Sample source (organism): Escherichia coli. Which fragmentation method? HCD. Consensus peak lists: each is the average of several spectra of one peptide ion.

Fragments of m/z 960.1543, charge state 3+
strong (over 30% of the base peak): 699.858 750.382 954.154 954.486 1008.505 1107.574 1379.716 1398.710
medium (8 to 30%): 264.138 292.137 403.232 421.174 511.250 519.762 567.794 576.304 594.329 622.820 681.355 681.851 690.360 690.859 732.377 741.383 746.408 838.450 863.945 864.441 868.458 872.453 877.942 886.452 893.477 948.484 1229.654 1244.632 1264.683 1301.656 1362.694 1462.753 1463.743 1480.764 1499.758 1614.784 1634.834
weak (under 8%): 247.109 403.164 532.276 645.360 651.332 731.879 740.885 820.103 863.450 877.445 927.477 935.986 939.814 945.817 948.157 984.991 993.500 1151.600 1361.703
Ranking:
#1 QYEPHRINIIDTPGHVDFTIEVER: 0.99
Mods: none; Explained intensity: 89%; Cleavages seen: 15 of 23; Protein: Elongation factor G (fusA, P0A6M8); Location: 78-101; Order taken from the database: Q1-E3, P4-N8, V22-R24
Fragment ions: 403.23 -> y3, 532.28 -> y4, 645.36 -> y5, 746.41 -> y6, 893.48 -> y7, 1008.51 -> y8, 1107.57 -> y9, 1244.63 -> y10, 622.82 -> y10++, 1301.66 -> y11, 651.33 -> y11++, 1398.71 -> y12, 699.86 -> y12++, 1499.76 -> y13, 750.38 -> y13++, 1614.78 -> y14, 864.44 -> y15++, 1229.65 -> y21++, 820.10 -> y21+++, 421.17 -> b3, 519.76 -> b8++, 1151.60 -> b9, 576.30 -> b9++, 1264.68 -> b10, 1379.72 -> b11, 690.36 -> b11++, 1480.76 -> b12, 740.89 -> b12++, 1634.83 -> b14, 886.45 -> b15++, 935.99 -> b16++, 993.50 -> b17++, 690.86 -> y12-H2O++, 741.38 -> y13-H2O++, 403.16 -> b3-H2O, 511.25 -> b8-NH3++, 567.79 -> b9-NH3++, 1361.70 -> b11-H2O, 1362.69 -> b11-NH3, 681.36 -> b11-H2O++, 681.85 -> b11-NH3++, 1462.75 -> b12-H2O, 1463.74 -> b12-NH3, 731.88 -> b12-H2O++, 732.38 -> b12-NH3++, 877.45 -> b15-H2O++, 877.94 -> b15-NH3++, 927.48 -> b16-NH3++, 984.99 -> b17-NH3++, 264.14 -> a2, 954.15 -> precursor-H2O+++, 954.49 -> precursor-NH3+++, 292.14 -> int. PGH